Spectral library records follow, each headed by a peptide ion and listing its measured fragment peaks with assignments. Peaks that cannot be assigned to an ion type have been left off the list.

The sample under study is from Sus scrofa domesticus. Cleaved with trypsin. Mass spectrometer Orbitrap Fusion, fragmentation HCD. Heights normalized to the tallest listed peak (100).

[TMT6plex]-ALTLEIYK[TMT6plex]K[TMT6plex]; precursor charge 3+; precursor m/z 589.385
<pre>
230.170 100.00 tag ion
757.464 37.17 b5
301.207 33.48 b1
376.275 31.81 y1
515.339 21.64 b3
414.291 21.20 b2
505.344 18.12 y4++
273.212 17.83 a1
676.930 14.51 y7++
628.422 14.06 b4
896.594 13.98 y3
870.547 13.93 b6
626.406 10.55 y6++
733.470 10.26 y8++
1009.679 9.78 y4
1138.721 9.38 y5
448.802 9.33 y3++
136.075 8.68 imm(Y)
733.534 7.99 y2
570.366 7.07 y5++ isotope
569.865 6.58 y5++
</pre>
Probability: 0.99

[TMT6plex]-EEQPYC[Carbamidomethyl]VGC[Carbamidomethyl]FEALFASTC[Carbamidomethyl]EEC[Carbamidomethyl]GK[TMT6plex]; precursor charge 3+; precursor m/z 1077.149
<pre>
616.313 100.00 b3
1036.458 62.38 b6
876.428 62.18 b5
593.327 55.62 y3
230.170 53.90 tag ion
1135.525 49.71 b7
376.275 48.47 y1
120.081 46.07 imm(F)
433.297 43.11 y2
1011.441 38.14 y6
722.369 36.00 y4
1199.519 35.38 y8
851.412 26.79 y5
1270.557 24.38 y9
1112.487 21.10 y7
348.155 21.07 int. FEA
133.043 18.00 imm(C(cam))
488.254 17.35 b2
1192.547 16.34 b8
</pre>
Probability: 0.99

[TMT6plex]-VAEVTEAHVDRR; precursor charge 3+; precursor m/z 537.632
<pre>
175.119 100.00 y1
110.071 80.47 imm(H)
529.318 76.37 b3
166.113 58.79 y2++
858.478 57.23 b6
230.170 54.74 tag ion
628.387 47.12 b4
929.515 36.47 b7
377.210 35.40 y6++
331.220 34.96 y2
400.276 23.97 b2
329.238 23.11 b1
314.193 22.40 y2-NH3
528.290 21.12 y4-NH3
729.435 19.71 b5
711.424 18.86 b5-H2O
102.055 17.00 imm(E)
665.349 15.83 y5-NH3
301.244 15.71 a1
313.209 15.10 y2-H2O
209.103 14.62 int. AH
429.221 13.24 y3-NH3
641.830 13.05 y11++
640.837 11.59 b10++
158.092 11.30 y1-NH3
341.691 11.29 y5++
501.323 11.24 a3
112.087 11.04 imm(R-NH3)
</pre>
Probability: 0.99

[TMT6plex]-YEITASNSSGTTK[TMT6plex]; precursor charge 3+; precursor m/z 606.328
<pre>
522.276 100.00 b2
477.323 88.60 y2
736.407 84.61 b4
230.170 81.36 tag ion
376.275 78.26 y1
807.444 64.23 b5
718.397 56.88 b4-H2O
722.424 47.30 y5
635.395 47.03 y4
635.357 45.17 b3
578.371 38.34 y3
894.475 33.85 b6
876.464 31.33 b6-H2O
202.082 22.99 int. SN
617.381 22.51 y4-H2O
789.432 18.96 b5-H2O
393.233 18.37 b1
704.412 15.36 y5-H2O
494.281 14.19 a2
365.239 13.56 a1
1008.518 13.32 b7
309.194 12.20 y4-H2O++
791.443 11.17 y6-H2O
779.449 11.02 a5
184.071 10.18 int. SN-H2O
</pre>
Probability: 0.99

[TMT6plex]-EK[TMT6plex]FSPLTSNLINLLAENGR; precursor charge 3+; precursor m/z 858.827
<pre>
731.919 100.00 b9++
886.472 70.45 y8
475.789 47.33 b4++
580.857 45.60 b6++
788.459 44.23 b10++
999.557 42.27 y9
659.346 40.67 y6
631.381 39.95 b7++
230.170 35.63 tag ion
674.897 33.55 b8++
546.262 31.54 y5
722.912 31.49 b9-H2O++
665.892 23.96 b8-H2O++
346.183 20.85 y3
772.431 19.90 y7
950.569 19.79 b4
853.487 19.54 precursor-NH3+++ isotope
432.273 14.13 b3++
475.225 14.08 y4
1112.637 12.16 y10
902.024 11.80 b12++
524.317 11.53 b5++
863.537 11.40 b3
358.739 11.22 b2++
359.214 10.99 b1
228.134 10.97 int. NL
853.149 10.20 precursor-NH3+++
</pre>
Probability: 0.99